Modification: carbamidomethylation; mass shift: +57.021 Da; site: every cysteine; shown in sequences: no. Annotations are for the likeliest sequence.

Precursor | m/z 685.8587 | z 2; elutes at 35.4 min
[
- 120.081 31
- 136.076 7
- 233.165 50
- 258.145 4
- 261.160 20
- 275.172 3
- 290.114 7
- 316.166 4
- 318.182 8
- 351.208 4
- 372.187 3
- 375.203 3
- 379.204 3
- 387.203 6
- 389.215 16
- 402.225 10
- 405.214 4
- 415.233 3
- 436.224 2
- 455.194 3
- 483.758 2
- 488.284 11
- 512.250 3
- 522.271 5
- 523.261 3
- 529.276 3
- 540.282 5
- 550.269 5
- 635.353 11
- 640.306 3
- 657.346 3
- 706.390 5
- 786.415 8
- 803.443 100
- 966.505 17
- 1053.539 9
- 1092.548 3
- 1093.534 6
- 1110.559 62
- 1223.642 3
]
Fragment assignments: 275.17 (y2 +QK); 389.22 (y3 +N); 488.28 (y4 +V); 635.35 (y5 +F); 706.39 (y6 +A); 803.44 (y7 +P); 402.23 (y7^2); 966.51 (y8 +Y); 483.76 (y8^2); 1053.54 (y9 +S); 1110.56 (y10 +G); 1223.64 (y11 +L); 261.16 (b2 +FL); 318.18 (b3 +G); 405.21 (b4 +S); 258.15 (y2-NH3); 372.19 (y3-NH3); 786.42 (y7-NH3); 1092.55 (y10-H2O); 1093.53 (y10-NH3); 387.20 (b4-H2O); 550.27 (b5-H2O); 233.17 (a2); 316.17 (int. PAF); 415.23 (int. PAFV); 529.28 (int. PAFVN); 120.08 (Imm-F); 136.08 (Imm-Y)
ID: FLGSYPAFVNQK 99%
PTMs: none; Elemental formula: C66H95N15O17; Calculated mass: 1369.7030 Da; Precursor error: -0.1 ppm; Share of listed intensity explained: 91%; Backbone bonds with an ion: 10 of 11; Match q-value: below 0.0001; From protein: Prephenate dehydratase (pheA1, A0A0D8FTF4); Location: 274-285

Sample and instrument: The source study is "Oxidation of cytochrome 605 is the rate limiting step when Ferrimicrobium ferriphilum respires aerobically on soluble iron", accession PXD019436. Origin (species): Ferrimicrobium acidiphilum DSM 19497. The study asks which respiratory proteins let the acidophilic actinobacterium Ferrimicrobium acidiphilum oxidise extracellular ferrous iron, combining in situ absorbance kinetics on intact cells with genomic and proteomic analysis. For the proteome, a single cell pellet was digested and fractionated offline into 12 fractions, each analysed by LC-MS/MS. Sample details: strain: DSM 19497; material: cells. Cleaved with trypsin. Mass spectrometer: Orbitrap Fusion. Fragmentation method: HCD.